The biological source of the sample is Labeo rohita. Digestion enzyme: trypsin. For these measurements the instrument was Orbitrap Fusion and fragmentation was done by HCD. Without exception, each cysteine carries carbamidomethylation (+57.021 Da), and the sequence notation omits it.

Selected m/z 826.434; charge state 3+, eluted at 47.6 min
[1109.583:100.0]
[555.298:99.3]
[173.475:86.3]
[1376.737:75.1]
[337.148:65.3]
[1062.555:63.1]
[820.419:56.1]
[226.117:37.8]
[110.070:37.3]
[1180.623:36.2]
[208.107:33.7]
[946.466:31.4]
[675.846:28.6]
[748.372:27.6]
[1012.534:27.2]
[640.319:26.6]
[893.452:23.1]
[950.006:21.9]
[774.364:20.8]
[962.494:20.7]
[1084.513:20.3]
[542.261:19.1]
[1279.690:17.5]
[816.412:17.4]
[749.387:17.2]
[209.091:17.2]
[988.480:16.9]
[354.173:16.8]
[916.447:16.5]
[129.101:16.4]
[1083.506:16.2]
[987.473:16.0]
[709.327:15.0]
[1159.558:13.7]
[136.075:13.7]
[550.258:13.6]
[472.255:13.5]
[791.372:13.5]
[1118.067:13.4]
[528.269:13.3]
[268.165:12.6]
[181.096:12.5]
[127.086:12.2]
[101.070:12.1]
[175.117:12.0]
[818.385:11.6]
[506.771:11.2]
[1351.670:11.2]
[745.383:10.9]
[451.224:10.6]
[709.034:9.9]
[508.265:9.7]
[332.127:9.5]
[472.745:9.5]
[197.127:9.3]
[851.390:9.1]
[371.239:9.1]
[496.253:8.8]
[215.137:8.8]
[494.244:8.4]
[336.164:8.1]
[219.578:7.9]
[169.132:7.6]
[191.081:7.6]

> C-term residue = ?
Arginine [R].

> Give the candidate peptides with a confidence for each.
QPQPQINSAHPVAPPVTQSEPVR (0.99)

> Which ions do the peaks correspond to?
101.070 a1, 110.070 immonium H, 169.132 internal-PV-CO, 175.117 y1, 197.127 internal-PV, 208.107 b2-H2O, 209.091 b2-NH3, 226.117 b2, 268.165 internal-PVA, 336.164 b3-H2O, 337.148 b3-NH3, 354.173 b3, 371.239 y3, 451.224 b4, 506.771 y9(2+), 542.261 b10-H2O(2+), 555.298 y10(2+), 640.319 b12-H2O(2+), 675.846 b13-H2O(2+), 816.412 y7, 820.419 parent-H2O(3+), 893.452 b8, 946.466 b9-H2O, 950.006 y18(2+), 1012.534 y9, 1062.555 y20(2+), 1084.513 b10-NH3, 1109.583 y10, 1118.067 y21-NH3(2+), 1180.623 y11, 1279.690 y12, 1351.670 b13-NH3, 1376.737 y13